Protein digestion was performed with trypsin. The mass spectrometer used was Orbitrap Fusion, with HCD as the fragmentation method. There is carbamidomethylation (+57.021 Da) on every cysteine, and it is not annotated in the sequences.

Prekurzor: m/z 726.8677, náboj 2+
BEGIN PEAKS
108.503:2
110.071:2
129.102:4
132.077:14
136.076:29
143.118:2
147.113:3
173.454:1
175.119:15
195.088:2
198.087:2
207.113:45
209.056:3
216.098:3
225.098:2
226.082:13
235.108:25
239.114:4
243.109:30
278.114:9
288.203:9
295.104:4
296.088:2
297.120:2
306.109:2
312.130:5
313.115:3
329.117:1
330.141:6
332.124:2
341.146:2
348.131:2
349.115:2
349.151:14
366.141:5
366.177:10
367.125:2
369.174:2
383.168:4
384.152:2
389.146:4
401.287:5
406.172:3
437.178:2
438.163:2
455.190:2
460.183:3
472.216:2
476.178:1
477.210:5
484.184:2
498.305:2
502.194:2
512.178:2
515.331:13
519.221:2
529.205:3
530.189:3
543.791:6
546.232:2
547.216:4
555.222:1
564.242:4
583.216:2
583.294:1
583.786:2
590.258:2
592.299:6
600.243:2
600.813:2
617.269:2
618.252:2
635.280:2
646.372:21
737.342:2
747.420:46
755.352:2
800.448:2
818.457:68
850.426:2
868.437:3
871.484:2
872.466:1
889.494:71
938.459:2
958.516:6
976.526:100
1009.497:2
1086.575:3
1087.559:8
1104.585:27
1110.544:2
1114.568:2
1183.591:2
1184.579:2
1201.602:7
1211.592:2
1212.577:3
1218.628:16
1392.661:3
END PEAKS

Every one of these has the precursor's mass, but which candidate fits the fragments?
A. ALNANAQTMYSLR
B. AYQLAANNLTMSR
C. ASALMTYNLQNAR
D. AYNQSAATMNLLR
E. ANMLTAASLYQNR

D, sequence AYNQSAATMNLLR.

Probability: 0.99
Assignments: 136.076 is imm Y | 175.119 is y1 | 198.087 is internal QS-H2O | 207.113 is a2 | 216.098 is internal QS | 235.108 is b2 | 243.109 is internal NQ | 278.114 is internal YN | 288.203 is y2 | 312.130 is internal NQS-H2O | 330.141 is internal NQS | 332.124 is b3-NH3 | 349.151 is b3 | 401.287 is y3 | 406.172 is internal YNQ | 460.183 is b4-NH3 | 477.210 is b4 | 498.305 is y4-NH3 | 515.331 is y4 | 543.791 is y10-H2O 2+ | 546.232 is b5-H2O | 547.216 is b5-NH3 | 564.242 is b5 | 600.813 is y11-H2O 2+ | 617.269 is b6-H2O | 618.252 is b6-NH3 | 635.280 is b6 | 646.372 is y5 | 747.420 is y6 | 800.448 is y7-H2O | 818.457 is y7 | 871.484 is y8-H2O | 872.466 is y8-NH3 | 889.494 is y8 | 958.516 is y9-H2O | 976.526 is y9 | 1086.575 is y10-H2O | 1087.559 is y10-NH3 | 1104.585 is y10 | 1201.602 is y11-NH3 | 1218.628 is y11